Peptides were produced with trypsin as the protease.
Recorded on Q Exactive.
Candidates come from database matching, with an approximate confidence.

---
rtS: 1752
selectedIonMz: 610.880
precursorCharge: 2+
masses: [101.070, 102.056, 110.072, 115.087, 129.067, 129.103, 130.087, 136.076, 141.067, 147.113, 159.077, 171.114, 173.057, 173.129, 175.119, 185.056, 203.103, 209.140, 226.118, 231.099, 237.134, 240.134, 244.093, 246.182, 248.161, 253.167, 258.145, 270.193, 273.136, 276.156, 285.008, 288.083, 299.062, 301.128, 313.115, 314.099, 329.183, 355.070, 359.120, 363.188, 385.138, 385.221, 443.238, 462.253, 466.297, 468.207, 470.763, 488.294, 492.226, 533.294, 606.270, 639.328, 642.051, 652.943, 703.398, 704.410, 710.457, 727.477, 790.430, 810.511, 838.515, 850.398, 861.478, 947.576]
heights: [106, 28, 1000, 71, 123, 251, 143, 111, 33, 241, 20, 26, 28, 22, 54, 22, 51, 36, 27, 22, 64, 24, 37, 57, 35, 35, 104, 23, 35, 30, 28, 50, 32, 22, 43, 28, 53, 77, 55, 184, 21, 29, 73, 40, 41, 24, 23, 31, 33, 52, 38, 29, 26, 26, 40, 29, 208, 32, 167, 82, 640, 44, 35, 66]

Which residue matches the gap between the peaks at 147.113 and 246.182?
The match is valine (V): gap 99.069, residue mass 99.068.

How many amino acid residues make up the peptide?
Peptide length = 10 residues.

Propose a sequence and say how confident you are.
IRDLIVQHVK
Confidence: 0.99

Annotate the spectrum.
147.113: y1, 246.182: y2, 270.193: b2, 385.221: b3, 710.457: b6, 838.515: b7, 488.294: b8²⁺, 129.103: y1-H2O, 130.087: y1-NH3, 253.167: b2-NH3, 209.140: internal HV-CO, 237.134: internal HV, 101.070: imm Q, 110.072: imm H
Probably mixed in: AGDDASGLAVSEK/2 at m/z 610.30, with 129.067: b2, 244.093: b3, 276.156: y2, 359.120: b4, 363.188: y3, 533.294: y5, 703.398: y7, 790.430: y8